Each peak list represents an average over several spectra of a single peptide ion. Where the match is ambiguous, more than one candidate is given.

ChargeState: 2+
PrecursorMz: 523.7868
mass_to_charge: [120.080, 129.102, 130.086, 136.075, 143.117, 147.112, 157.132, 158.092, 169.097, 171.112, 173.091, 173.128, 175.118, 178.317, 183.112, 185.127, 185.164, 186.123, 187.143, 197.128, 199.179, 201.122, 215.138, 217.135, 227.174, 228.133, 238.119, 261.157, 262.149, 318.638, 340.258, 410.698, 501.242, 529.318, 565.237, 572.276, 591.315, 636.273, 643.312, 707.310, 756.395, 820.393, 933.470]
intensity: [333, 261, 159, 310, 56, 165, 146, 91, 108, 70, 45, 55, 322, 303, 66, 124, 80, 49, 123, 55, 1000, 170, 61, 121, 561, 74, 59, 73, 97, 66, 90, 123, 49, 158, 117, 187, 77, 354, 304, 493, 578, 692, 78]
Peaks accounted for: internal LA-28 157.132, y1-17 158.092, y1 175.118, internal LA 185.127, a2 199.179, b2 227.174, y5^2+ 318.638, b3 340.258, y7^2+ 410.698, y4-64 501.242, y4 565.237, y5-64 572.276, y5 636.273, y6-64 643.312, y6 707.310, y7-64 756.395, y7 820.393, y8 933.470
Rank 1: LILAAQM(ox)DR (very high, 99%)
Formula: C44H79N13O14S
Share of listed intensity explained: 63%
Protein: Protein UshA (ushA, P07024)

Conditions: The sample originates from Escherichia coli. Peptide fragmentation: HCD.